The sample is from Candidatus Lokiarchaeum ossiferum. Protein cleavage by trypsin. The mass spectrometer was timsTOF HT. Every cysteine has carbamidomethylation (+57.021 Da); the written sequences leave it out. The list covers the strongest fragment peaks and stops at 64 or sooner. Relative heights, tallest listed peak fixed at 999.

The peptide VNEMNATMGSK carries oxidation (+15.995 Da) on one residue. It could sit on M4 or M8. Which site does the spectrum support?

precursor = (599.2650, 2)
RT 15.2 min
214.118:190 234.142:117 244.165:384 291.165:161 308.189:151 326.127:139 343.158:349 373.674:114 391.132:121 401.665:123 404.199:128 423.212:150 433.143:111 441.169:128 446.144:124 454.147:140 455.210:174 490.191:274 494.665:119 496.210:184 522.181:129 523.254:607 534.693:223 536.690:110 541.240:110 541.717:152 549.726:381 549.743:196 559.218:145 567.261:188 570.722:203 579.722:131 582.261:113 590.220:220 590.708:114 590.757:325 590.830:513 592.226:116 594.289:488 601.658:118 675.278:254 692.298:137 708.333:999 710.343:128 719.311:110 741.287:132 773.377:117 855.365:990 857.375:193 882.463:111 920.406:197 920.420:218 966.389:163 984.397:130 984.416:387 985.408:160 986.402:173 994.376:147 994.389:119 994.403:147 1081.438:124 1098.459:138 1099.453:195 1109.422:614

The ions y5 at 523.254, y6 at 594.289 and y7 at 708.333 fit M4 and not M8. The modified residue is M4: VNEM(ox)NATMGSK.

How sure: 0.99
Fragment annotation: 214.118 [b2] | 234.142 [y2] | 291.165 [y3] | 343.158 [b3] | 404.199 [y4-H2O] | 490.191 [b4] | 523.254 [y5] | 549.726 [y10²⁺] | 567.261 [prec-CH4SO²⁺] | 590.757 [prec-NH3²⁺] | 594.289 [y6] | 675.278 [b6] | 708.333 [y7] | 855.365 [y8] | 920.406 [y9-CH4SO] | 966.389 [y9-H2O] | 984.416 [y9] | 1081.438 [y10-NH3] | 1098.459 [y10]